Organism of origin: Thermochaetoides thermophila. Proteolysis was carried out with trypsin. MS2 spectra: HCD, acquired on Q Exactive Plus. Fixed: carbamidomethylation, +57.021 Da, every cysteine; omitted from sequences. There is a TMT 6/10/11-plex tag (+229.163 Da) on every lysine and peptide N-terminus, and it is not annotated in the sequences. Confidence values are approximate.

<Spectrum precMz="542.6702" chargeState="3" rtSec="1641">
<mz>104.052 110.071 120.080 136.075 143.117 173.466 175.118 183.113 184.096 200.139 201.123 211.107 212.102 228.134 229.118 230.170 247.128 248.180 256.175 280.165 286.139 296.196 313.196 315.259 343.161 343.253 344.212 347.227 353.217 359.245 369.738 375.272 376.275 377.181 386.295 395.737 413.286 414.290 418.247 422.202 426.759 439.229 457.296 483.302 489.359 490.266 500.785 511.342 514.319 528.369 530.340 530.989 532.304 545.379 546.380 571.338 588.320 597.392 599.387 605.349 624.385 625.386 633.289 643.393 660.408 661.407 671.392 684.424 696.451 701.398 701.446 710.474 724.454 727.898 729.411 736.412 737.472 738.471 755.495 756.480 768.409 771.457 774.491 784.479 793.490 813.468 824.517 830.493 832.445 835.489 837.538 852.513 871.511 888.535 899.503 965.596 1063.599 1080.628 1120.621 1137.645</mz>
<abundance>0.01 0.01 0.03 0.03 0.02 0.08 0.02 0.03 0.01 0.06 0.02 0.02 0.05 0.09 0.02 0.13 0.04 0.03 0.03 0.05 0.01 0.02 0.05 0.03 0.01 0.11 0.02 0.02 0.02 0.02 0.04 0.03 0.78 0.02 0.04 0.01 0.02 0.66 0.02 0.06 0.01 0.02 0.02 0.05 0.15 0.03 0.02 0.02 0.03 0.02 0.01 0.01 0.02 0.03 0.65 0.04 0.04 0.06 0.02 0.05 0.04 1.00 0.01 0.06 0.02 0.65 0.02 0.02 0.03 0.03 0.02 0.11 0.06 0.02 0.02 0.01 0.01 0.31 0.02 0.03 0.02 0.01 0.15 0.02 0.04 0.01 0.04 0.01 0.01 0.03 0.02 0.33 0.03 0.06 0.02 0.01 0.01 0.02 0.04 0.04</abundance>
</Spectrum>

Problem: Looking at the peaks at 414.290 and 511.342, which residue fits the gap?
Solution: Subtraction gives 97.052, which matches the residue mass of proline (P) (97.053).

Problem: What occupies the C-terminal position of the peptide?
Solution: K (lysine).

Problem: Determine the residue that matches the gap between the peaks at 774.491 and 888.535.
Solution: The residue matching the gap of 114.044 is asparagine (N), residue mass 114.043.

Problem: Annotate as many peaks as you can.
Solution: 200.139 internal NL-CO, 201.123 internal LD-CO, 212.102 internal PN, 228.134 internal NL, 229.118 internal LD, 230.170 cleaved tag, 286.139 internal LDG, 315.259 a1+, 343.161 internal NLD, 343.253 b1+, 359.245 y1-NH3+, 376.275 y1+, 386.295 a2+, 414.290 b2+, 439.229 internal PNLN, 489.359 y2+, 511.342 b3+, 528.369 y3-H2O+, 546.380 y3+, 597.392 a4+, 625.386 b4+, 643.393 y4-H2O+, 661.407 y4+, 710.474 a5+, 738.471 b5+, 756.480 y5-H2O+, 774.491 y5+, 824.517 a6+, 835.489 b6-NH3+, 852.513 b6+, 871.511 y6-NH3+, 888.535 y6+, 965.596 b7+, 1063.599 b8-NH3+, 1080.628 b8+, 1120.621 b9-NH3+, 1137.645 b9+

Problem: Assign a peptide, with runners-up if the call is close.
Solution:
#1 LAPNLNLDGIK	very high, 99%
Looks chimeric with: SAAELMPPPTLLR [z=3] - 175.118 y1+, 588.320 b4+, 599.387 y5+, 701.398 b5+, 793.490 y7+, 832.445 b6+